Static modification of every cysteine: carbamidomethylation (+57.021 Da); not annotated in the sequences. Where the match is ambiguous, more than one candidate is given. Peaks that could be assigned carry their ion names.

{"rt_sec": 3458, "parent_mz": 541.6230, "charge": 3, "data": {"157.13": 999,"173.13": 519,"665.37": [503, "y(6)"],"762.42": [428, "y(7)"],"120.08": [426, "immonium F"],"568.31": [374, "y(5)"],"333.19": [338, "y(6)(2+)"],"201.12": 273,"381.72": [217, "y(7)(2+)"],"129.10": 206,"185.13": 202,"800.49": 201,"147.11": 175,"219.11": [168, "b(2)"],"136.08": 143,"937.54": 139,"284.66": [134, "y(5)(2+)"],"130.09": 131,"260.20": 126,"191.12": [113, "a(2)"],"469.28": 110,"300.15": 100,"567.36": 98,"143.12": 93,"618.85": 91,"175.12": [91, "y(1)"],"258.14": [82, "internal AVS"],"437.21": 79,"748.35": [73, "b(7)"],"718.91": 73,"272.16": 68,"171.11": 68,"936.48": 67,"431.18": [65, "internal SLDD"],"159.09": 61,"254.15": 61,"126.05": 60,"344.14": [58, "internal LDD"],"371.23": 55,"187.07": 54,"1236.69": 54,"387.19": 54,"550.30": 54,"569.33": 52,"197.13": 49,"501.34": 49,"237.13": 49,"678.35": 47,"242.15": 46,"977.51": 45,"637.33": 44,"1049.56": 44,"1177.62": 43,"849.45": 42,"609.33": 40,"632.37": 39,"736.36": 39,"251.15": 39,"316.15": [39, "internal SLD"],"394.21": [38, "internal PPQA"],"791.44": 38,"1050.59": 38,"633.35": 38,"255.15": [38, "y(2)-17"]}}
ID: FAVSLDDLPPPQAPR
Assignment confidence: 90%
Modified residues: none; Elemental formula: C74H115N19O22; Intensity explained: 38%; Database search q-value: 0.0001; From protein: Gfo/Idh/MocA-like oxidoreductase N-terminal domain-containing protein (PHATRDRAFT_49287, B7GA38); Location: 879-893; Measured neutral mass: 1621.847 Da
Probably mixed in: AISIGELHGLELQLK/3 at m/z 540.98, with y(1) 147.11, b(2) 185.13, y(2) 260.20, y(4) 501.34, y(7) 800.49, y(8) 937.54, y(11) 1236.69

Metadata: Source species: Phaeodactylum tricornutum. Conditions of this sample: material: cells. The digesting enzyme was trypsin. Data acquired on Q Exactive Plus.